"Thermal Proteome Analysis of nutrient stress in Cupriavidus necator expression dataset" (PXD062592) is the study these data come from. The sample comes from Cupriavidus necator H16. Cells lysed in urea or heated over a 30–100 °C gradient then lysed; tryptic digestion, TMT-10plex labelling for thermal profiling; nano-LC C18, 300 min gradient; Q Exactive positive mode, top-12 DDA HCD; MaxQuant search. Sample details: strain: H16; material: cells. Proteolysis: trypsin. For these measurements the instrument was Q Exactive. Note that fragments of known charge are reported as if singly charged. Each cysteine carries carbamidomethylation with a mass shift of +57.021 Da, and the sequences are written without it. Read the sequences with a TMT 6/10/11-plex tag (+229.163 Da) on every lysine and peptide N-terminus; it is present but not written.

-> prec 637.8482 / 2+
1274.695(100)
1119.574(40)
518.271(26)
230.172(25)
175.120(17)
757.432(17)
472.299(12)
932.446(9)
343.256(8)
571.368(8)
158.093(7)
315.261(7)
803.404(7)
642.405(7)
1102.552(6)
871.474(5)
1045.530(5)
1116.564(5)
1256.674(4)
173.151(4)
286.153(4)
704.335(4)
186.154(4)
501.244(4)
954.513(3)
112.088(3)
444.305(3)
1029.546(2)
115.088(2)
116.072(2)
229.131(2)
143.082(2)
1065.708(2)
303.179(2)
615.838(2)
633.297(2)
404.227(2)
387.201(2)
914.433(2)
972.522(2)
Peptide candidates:
* LEVADNTGAR (confident, 99%)
Modifications: only the fixed ones | Bond coverage: 9 of 9 | Source protein: Large ribosomal subunit protein uL14 (rplN, Q0K629) | Location: 8-17 | Observed mass: 1273.682 Da | Residues the ladder does not order: none
Assignments:
112.088 → imm. R-NH3
158.093 → y1-NH3
175.120 → y1
229.131 → y2-NH3
230.172 → whole tag
286.153 → y3-NH3
303.179 → y3
315.261 → a1
343.256 → b1
387.201 → y4-NH3
404.227 → y4
444.305 → a2
472.299 → b2
501.244 → y5-NH3
518.271 → y5
571.368 → b3
633.297 → y6
642.405 → b4
704.335 → y7
757.432 → b5
803.404 → y8
871.474 → b6
914.433 → y9-H2O
932.446 → y9
954.513 → b7-H2O
972.522 → b7
1029.546 → b8
1274.695 → precursor